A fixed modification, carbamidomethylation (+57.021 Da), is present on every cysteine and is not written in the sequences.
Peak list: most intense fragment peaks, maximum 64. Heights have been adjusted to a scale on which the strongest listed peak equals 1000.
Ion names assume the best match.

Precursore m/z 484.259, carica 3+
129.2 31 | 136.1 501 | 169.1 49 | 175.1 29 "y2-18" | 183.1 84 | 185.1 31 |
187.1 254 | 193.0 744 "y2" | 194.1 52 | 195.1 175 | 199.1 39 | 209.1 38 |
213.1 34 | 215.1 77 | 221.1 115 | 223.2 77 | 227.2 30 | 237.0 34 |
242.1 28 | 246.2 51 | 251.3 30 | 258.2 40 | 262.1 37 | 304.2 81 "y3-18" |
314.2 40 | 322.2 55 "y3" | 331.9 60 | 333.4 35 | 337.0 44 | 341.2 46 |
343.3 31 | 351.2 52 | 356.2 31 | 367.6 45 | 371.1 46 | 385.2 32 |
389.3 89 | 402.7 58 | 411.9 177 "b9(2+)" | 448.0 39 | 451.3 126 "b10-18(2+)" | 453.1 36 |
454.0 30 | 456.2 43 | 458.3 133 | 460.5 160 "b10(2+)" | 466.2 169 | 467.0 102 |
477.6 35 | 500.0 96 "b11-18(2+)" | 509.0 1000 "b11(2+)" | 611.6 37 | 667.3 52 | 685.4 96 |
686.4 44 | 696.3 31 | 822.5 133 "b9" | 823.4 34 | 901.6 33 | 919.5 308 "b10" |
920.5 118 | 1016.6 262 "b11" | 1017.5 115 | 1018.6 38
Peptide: AAPPPPPPPPPLESS
Chance of being right: 99%
Modifications: none
Theoretical neutral mass: 1449.7504 Da
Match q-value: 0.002
Organism: Homo sapiens
Termini: one end was not made by the enzyme
Residues whose order the peaks leave open: A1-P9

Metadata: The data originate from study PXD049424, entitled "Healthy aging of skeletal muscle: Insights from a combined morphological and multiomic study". organism=Homo sapiens. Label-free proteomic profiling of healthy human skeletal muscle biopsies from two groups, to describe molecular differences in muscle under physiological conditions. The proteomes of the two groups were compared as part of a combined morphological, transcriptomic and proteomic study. Cleaved with trypsin. Which instrument and fragmentation? Orbitrap Fusion Lumos and HCD. Fragments were measured at unit resolution, so match them within 0.5 m/z.